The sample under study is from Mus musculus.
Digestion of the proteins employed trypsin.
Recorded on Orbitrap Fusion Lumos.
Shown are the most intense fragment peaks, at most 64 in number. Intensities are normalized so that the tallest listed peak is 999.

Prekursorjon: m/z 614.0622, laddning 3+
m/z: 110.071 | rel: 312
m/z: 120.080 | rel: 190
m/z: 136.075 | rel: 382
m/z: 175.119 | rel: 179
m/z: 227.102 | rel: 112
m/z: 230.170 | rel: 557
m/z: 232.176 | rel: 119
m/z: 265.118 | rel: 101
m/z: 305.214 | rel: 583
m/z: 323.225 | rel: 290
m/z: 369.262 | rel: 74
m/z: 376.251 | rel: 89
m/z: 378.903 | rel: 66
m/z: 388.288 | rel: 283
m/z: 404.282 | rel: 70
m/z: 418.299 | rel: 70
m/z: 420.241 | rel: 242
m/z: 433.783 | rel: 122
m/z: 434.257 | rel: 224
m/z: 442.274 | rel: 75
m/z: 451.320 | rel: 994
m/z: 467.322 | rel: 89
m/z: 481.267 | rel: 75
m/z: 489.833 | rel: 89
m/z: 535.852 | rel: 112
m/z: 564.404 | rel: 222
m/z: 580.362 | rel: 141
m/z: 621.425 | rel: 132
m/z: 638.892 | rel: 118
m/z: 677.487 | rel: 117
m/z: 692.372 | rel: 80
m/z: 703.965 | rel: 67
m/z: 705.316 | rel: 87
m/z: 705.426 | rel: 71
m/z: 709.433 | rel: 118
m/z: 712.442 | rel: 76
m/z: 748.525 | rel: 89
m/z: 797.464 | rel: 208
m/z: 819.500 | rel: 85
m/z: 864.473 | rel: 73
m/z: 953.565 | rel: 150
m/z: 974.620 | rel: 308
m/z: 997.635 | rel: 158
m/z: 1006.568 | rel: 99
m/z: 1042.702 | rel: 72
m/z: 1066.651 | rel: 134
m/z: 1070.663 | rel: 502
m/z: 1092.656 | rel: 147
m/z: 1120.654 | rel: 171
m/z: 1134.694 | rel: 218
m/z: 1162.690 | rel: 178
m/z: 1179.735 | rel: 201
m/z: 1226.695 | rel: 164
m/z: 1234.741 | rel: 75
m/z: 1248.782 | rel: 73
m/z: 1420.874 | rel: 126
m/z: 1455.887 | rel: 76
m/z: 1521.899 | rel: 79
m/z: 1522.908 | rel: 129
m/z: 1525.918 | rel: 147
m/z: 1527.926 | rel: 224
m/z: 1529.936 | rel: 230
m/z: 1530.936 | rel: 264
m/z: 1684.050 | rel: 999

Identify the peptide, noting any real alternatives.
[TMTpro]-EK[TMTpro]PEALLK[TMTpro]
Conf.: 99%

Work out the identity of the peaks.
mz,ion
451.32,y1
564.40,y2
677.49,y3
748.53,y4
974.62,y6
703.97,y7++
434.26,b1
433.78,b2++
1092.66,b4
638.89,b6++
305.21,intact tag